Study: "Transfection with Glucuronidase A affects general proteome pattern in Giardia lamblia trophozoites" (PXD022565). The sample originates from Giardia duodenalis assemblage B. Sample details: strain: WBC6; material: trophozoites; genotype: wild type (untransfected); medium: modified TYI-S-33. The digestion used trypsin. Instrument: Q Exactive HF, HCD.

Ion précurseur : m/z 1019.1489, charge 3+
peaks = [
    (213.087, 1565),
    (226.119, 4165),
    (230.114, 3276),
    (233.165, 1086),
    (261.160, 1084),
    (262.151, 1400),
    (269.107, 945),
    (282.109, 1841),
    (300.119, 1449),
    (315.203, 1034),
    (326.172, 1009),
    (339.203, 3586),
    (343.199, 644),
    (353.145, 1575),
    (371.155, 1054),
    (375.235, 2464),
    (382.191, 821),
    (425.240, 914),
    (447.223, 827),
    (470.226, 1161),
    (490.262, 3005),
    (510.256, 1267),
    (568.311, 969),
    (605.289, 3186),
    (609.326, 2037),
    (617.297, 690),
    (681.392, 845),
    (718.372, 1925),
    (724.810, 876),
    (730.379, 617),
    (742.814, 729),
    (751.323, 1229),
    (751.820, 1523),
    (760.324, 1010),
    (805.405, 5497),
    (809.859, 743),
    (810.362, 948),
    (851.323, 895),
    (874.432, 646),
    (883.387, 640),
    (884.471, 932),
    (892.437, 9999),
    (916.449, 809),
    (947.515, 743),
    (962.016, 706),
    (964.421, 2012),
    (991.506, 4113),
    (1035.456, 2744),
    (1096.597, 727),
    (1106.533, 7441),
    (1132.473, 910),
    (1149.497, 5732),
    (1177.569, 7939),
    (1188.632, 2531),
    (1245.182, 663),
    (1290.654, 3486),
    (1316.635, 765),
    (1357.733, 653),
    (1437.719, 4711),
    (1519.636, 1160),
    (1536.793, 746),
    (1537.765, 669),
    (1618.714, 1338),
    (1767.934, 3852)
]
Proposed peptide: KFC(cam)DENGIANPDSAVFLADVSSIDDLSR, probability 0.99
Formula: C130H203N35O48S
Matched intensity: 70%
Cleavages seen: 17 of 27
From protein: Chromosome segregation protein SMC/ coiled-coil protein (QR46_4594, A0A132NMY2)
Protein positions: 1437-1464
Protein's organism: Giardia duodenalis
Observed mass: 3054.425 Da
Residues whose order the peaks leave open: K1-I8, P11-S13, S27-R28
Marked peaks: y8 = 892.44; y11 = 1177.57; y10 = 1106.53; b10 = 1149.50; y7 = 805.41; y13 = 1437.72; y9 = 991.51; y12 = 1290.65; y5 = 605.29; y4 = 490.26; b9 = 1035.46; y3 = 375.24; b8 = 964.42; y6 = 718.37; internal PDS-H2O = 282.11; internal PD = 213.09; b14-NH3++ = 751.82; internal PDS = 300.12; y2 = 262.15; b15 = 1618.71; b14-H2O++ = 751.32; internal PDSAV = 470.23; b14 = 1519.64; internal FL-CO = 233.17; internal FL = 261.16; internal PDSA = 371.16; b14++ = 760.32; b15++ iso1 = 810.36; b10-NH3 = 1132.47; b13++ = 724.81; internal FLAD = 447.22; y14 = 1536.79; b15++ = 809.86; internal PDSAVF = 617.30; y8-H2O = 874.43; b16++ = 883.39